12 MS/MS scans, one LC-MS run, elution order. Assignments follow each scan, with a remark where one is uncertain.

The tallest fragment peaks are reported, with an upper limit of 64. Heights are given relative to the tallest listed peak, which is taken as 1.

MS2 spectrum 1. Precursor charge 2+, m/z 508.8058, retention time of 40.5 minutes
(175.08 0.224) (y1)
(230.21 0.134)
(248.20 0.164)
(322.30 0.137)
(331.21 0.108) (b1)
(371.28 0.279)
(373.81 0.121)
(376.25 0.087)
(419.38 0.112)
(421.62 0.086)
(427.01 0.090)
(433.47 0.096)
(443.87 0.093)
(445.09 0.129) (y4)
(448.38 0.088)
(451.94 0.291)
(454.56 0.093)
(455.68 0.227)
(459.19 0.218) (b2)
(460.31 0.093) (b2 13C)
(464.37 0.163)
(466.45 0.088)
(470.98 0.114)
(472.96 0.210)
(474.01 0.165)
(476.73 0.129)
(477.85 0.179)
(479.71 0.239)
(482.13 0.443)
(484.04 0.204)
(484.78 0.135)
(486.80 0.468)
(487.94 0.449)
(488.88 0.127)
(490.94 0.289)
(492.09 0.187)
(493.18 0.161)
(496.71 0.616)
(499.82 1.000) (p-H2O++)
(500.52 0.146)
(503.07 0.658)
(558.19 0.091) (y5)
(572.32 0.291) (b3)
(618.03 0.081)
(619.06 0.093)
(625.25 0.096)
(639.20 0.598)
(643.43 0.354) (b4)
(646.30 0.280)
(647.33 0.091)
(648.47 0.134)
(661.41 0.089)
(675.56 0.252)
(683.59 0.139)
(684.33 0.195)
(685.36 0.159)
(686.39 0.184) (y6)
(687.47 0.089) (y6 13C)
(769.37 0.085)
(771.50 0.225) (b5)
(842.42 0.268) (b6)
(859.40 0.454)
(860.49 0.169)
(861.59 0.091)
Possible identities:
#1 (+229.16)-TQLAQAR: highly likely, 85%
Mass error: -0.7 ppm
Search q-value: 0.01
Residues whose order the peaks leave open: none

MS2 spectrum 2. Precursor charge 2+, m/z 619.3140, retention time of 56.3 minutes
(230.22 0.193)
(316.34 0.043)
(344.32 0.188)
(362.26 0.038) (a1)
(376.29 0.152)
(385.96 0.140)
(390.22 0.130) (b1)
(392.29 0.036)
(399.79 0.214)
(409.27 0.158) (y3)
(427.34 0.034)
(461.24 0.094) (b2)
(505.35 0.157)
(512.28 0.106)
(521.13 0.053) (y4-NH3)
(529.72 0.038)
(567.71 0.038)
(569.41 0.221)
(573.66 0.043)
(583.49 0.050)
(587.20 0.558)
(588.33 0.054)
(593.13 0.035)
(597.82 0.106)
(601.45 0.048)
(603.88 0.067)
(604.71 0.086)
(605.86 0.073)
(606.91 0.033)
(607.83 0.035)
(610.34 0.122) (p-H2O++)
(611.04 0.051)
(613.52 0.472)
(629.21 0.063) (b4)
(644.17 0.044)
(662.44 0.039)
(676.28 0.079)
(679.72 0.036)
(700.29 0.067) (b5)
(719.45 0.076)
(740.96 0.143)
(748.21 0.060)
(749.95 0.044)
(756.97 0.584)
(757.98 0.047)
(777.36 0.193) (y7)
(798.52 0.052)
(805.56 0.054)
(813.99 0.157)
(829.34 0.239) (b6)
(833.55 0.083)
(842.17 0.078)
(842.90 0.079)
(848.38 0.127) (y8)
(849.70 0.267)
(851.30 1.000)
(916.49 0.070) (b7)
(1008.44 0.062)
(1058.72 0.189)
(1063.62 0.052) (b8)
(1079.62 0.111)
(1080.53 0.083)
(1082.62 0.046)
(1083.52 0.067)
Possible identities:
#1 (+229.16)-C(+57.02)APAAESFR: highly likely, 90%
Mass error: +0.8 ppm
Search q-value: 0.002
Protein: Protein BTN (PAPYR_10289, A0ABQ8U6B4)
Position in protein: 6-14
Residues whose order the peaks leave open: P3-A4

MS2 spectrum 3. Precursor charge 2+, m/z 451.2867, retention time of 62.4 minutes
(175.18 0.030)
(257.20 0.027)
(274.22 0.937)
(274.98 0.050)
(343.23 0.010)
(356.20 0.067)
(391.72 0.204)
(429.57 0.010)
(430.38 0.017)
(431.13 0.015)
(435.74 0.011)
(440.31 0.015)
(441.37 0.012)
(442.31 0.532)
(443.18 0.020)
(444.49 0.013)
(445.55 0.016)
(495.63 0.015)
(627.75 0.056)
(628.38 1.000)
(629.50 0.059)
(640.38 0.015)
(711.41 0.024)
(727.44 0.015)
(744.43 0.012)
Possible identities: unidentified

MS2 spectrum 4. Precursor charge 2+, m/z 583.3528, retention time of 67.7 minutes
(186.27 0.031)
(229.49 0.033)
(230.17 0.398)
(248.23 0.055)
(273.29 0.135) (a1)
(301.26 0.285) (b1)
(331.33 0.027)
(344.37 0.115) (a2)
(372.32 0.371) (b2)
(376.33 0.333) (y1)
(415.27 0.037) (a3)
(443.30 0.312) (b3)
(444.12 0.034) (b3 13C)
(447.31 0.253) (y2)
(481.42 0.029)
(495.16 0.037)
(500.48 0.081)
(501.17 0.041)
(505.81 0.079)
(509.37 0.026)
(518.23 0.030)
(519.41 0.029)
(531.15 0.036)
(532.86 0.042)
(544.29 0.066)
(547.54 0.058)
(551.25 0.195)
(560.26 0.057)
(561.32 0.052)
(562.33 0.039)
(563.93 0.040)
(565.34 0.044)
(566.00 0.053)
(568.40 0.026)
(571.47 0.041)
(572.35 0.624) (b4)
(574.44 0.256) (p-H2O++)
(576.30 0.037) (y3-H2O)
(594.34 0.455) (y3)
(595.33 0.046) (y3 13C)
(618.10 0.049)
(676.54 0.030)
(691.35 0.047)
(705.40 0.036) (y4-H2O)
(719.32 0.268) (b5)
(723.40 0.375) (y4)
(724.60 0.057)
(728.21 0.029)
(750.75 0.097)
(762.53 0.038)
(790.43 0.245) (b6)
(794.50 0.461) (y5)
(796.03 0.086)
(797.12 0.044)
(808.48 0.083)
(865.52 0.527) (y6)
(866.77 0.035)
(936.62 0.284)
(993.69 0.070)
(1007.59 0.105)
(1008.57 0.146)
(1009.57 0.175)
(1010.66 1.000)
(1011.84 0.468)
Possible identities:
#1 (+229.16)-AAAEFAK(+229.16): highly likely, 95%
Mass error: +0.2 ppm
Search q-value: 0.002
Protein: Pre-mRNA-splicing factor cwc2 (PAPYR_5038, A0ABQ8UKN5)
Position in protein: 174-180
Residues whose order the peaks leave open: none

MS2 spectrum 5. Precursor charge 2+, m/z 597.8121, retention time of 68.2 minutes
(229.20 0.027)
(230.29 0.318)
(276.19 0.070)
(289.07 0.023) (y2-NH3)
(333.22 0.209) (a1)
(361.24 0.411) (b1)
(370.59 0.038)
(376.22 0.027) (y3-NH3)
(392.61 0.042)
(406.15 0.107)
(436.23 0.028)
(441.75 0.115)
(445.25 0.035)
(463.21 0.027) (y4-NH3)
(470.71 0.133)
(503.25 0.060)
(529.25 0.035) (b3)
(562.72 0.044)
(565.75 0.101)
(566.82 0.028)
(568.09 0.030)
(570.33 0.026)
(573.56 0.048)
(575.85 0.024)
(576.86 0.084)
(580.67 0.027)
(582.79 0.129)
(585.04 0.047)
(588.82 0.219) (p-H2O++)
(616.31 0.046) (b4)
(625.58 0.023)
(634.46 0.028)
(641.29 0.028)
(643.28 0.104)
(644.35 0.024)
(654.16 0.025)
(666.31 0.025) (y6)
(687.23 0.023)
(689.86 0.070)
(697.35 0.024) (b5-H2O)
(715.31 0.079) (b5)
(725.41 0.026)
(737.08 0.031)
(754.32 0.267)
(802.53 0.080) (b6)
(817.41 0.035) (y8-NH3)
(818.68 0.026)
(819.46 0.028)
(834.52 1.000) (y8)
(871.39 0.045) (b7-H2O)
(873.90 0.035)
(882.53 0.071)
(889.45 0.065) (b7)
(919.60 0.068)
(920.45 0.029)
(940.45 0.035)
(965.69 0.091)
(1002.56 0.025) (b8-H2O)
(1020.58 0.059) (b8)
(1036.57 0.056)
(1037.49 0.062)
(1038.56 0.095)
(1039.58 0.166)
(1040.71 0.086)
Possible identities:
#1 (+229.16)-MPASVSSMR: almost certain, 99%
Mass error: -0.3 ppm
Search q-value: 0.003
Protein: COMM domain-containing protein 5 (PAPYR_156, A0ABQ8UWU2)
Position in protein: 150-158
Residues whose order the peaks leave open: P2-A3

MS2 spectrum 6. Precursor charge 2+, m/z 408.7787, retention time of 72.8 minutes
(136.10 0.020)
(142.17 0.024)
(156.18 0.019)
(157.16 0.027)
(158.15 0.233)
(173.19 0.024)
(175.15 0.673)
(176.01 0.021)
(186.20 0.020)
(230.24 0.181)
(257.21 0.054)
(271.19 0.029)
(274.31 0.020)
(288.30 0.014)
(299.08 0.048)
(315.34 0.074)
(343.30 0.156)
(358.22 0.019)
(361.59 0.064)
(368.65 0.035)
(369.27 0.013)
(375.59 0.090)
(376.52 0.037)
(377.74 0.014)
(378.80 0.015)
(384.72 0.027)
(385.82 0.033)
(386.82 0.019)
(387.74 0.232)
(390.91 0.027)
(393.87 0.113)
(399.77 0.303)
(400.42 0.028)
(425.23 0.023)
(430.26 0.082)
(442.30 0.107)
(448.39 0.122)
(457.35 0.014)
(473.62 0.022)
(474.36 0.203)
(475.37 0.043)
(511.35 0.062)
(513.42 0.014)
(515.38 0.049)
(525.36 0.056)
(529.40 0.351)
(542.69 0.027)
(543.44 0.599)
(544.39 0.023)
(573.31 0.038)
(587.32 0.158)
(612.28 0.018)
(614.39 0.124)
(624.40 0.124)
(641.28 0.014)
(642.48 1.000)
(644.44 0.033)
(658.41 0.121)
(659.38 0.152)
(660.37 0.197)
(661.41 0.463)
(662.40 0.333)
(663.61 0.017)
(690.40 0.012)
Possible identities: unidentified

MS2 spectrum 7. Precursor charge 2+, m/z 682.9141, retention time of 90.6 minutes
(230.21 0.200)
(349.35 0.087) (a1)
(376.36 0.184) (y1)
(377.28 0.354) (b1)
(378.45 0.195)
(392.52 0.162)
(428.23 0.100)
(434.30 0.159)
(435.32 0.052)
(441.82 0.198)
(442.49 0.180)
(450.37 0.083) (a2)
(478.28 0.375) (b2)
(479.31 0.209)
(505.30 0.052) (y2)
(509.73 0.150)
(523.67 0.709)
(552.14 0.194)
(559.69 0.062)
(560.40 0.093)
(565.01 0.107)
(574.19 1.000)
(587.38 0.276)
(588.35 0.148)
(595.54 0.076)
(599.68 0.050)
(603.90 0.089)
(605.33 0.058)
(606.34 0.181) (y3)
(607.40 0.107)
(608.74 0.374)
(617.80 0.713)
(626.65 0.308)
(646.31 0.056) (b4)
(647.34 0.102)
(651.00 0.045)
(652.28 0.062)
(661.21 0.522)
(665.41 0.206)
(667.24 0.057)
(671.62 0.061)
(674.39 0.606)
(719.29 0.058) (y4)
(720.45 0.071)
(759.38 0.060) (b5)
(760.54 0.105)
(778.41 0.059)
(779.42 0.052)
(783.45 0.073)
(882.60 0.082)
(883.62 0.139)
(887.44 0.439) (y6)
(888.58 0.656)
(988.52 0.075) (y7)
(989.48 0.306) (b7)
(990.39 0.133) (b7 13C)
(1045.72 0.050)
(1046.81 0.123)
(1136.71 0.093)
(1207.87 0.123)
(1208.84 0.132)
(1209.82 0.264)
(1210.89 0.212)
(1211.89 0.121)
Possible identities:
#1 (+229.16)-FTPAITEK(+229.16): highly likely, 85%
Mass error: +1.4 ppm
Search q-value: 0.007
Protein: glycerol kinase (PAPYR_1216, A0ABQ8UWV7)
Position in protein: 476-483
Residues whose order the peaks leave open: P3-A4

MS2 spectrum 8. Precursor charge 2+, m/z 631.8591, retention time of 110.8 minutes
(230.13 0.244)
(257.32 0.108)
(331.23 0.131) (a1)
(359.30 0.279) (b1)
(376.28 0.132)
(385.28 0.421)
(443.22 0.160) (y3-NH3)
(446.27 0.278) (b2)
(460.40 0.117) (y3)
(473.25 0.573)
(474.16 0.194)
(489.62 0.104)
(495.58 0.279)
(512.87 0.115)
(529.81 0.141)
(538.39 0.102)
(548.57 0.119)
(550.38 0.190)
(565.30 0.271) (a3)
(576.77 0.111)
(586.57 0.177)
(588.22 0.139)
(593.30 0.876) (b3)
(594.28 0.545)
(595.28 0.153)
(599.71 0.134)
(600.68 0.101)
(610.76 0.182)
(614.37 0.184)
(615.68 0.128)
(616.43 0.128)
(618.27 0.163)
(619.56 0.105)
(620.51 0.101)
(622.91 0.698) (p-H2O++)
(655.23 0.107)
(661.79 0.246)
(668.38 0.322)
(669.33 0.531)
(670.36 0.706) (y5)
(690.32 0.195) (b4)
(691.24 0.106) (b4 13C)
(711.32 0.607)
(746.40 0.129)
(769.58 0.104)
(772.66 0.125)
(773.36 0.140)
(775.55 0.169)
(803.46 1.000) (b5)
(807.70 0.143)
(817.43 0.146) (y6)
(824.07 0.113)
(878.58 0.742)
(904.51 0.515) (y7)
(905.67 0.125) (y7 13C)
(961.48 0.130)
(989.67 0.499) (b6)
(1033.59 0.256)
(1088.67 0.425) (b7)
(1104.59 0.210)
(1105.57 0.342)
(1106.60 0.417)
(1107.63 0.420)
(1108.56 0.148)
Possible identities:
#1 (+229.16)-ESFPIWVR: highly likely, 95%
Mass error: +1.1 ppm
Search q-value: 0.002
Protein: Cytochrome b5 domain-containing protein 1 (PAPYR_8714, A0ABQ8UER9)
Position in protein: 197-204
Residues whose order the peaks leave open: none

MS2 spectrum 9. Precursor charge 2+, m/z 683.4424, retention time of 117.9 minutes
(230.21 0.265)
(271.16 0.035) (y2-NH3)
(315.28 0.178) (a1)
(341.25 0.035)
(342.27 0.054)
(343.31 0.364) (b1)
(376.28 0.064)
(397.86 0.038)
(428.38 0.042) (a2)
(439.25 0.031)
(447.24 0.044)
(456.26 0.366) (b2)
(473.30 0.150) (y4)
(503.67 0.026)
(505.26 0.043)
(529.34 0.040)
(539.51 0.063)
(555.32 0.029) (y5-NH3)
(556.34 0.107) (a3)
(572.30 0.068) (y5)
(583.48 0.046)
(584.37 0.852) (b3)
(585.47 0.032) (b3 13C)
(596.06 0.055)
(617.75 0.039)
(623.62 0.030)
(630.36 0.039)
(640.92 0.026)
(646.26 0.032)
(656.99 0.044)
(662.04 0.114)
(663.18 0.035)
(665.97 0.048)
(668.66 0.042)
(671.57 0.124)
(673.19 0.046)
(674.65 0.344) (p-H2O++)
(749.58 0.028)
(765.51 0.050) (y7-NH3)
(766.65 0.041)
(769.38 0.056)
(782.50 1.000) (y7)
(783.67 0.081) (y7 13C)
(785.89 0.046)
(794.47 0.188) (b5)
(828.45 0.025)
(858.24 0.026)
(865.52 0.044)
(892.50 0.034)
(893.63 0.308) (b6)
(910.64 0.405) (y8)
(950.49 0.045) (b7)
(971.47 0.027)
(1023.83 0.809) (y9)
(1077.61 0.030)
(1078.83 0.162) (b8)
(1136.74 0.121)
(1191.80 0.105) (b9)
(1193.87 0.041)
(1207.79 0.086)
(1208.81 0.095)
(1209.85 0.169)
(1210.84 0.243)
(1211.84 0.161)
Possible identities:
#1 (+229.16)-ILQPLVGQLR: almost certain, 99%
Mass error: -0.3 ppm
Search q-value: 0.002
Protein: Pumilio 5 (PAPYR_7762, A0ABQ8UDS5)
Position in protein: 844-853
Residues whose order the peaks leave open: P4-L5

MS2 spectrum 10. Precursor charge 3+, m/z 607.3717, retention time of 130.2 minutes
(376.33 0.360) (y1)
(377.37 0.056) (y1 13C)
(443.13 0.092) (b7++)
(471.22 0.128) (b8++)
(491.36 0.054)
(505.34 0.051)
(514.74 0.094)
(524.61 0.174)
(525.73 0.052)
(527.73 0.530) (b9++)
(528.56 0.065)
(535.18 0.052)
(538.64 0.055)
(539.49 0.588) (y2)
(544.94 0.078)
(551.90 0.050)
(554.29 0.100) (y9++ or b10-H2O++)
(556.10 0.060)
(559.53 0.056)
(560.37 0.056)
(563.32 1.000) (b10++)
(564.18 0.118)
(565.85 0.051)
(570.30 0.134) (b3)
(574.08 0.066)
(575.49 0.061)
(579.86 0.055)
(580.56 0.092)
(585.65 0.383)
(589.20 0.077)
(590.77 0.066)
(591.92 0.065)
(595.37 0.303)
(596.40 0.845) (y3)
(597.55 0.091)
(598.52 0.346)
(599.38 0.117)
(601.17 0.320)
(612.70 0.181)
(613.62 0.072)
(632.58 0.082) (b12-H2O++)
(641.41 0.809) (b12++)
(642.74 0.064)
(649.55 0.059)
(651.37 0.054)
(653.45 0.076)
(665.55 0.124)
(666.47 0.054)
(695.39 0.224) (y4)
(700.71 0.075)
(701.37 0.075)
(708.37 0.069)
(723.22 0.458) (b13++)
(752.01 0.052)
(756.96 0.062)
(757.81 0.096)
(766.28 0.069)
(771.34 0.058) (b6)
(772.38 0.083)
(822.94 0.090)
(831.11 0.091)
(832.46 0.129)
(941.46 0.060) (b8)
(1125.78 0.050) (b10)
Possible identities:
#1 (+229.16)-NLLGSGIGLAVGYK(+229.16): almost certain, 99%
Mass error: -2.2 ppm
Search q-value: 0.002
Protein: EamA family transporter (PAPYR_1355, A0ABQ8UUF6)
Position in protein: 139-152
Residues whose order the peaks leave open: N1-L3, G4-G6

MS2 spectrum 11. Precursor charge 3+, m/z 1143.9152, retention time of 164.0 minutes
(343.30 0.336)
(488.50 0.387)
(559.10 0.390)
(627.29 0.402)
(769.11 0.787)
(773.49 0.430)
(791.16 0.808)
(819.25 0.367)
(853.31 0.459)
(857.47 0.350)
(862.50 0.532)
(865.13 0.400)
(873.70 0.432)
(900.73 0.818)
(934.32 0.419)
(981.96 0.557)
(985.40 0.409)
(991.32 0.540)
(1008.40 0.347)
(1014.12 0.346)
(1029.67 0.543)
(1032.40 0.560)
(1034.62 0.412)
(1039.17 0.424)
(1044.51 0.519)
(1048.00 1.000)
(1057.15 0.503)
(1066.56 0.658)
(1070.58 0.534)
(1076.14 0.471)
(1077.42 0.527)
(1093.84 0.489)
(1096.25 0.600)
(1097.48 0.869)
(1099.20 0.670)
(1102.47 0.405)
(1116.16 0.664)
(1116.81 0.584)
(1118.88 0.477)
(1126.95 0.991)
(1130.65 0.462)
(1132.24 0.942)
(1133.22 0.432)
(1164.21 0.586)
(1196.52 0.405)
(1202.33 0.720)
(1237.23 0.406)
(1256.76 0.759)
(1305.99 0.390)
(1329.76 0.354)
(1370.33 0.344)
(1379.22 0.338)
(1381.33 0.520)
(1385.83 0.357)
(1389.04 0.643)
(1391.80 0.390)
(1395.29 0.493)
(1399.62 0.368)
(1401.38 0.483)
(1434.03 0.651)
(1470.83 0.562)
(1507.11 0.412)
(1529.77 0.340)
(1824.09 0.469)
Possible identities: unidentified

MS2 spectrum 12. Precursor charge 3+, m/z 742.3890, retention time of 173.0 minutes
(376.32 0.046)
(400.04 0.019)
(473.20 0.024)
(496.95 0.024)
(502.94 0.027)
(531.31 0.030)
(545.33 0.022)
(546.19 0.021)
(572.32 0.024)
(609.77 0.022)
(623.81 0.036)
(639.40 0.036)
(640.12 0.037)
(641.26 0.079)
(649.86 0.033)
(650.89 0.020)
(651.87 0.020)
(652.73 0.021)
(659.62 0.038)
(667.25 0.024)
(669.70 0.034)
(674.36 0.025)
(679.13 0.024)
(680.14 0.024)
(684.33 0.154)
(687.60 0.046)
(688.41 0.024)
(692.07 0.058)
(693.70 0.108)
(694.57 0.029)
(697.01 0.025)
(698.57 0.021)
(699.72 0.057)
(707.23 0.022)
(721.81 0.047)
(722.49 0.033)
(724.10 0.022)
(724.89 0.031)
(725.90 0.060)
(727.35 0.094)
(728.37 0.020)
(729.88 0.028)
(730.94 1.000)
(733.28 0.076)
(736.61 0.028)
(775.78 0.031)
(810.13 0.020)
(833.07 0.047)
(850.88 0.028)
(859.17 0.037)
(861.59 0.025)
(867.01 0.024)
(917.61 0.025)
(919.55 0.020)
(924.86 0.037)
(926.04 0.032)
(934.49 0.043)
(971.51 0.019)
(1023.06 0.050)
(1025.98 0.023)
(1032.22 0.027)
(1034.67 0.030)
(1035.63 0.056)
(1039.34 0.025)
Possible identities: not identified

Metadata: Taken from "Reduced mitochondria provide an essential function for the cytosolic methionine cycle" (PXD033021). The sample was taken from Paratrimastix pyriformis. Recorded for this sample: material: cells; tmt channels: differential centrifugation subcellular fractions (LOPIT). Protein digestion was performed with trypsin. Recorded with CID fragmentation (instrument: Orbitrap Fusion). Expect fragment mass errors of up to 0.5 m/z.